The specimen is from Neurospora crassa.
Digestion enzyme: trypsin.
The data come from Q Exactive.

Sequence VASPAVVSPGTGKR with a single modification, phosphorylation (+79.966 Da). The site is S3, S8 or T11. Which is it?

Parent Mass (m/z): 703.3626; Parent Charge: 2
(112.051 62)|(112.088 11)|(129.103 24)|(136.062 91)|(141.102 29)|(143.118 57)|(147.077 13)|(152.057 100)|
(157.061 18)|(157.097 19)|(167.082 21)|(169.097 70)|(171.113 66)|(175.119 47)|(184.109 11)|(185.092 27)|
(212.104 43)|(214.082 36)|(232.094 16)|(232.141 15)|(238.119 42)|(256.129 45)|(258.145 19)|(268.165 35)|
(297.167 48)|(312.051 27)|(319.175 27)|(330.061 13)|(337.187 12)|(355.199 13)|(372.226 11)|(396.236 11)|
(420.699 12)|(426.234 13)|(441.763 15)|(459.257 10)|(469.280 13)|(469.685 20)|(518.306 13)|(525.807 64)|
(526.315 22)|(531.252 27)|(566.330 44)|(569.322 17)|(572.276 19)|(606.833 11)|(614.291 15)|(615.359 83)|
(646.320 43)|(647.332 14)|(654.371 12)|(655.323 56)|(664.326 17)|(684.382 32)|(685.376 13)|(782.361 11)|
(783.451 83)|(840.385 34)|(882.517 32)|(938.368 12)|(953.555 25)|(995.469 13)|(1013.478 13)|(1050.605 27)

S8 is the modified position, so the peptide reads VASPAVVS[Phospho]PGTGKR. The assignment to S8 agrees with y5 at 518.306 and y6 at 615.359, while the assignment to T11 does not. The site that agrees with b3 at 258.145, b4 at 355.199 and b5 at 426.234 is S8 and not S3.

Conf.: 99%
Assigned peaks:
y1: 175.119
y5: 518.306
y6: 615.359
y7: 782.361
b2: 171.113
b3: 258.145
b4: 355.199
b5: 426.234
y7-H3PO4: 684.382
y8-H3PO4: 783.451
y9-H3PO4: 882.517
y9-H3PO4++: 441.763
y10-H3PO4: 953.555
y11-H3PO4: 1050.605
y11-H3PO4++: 525.807
y12-H3PO4++: 569.322
b4-H2O: 337.187
a2: 143.118
parent-H3PO4++: 654.371
int(ASP-H2O): 238.119
int(ASP): 256.129
int(PAV): 268.165
R-NH3 immonium: 112.088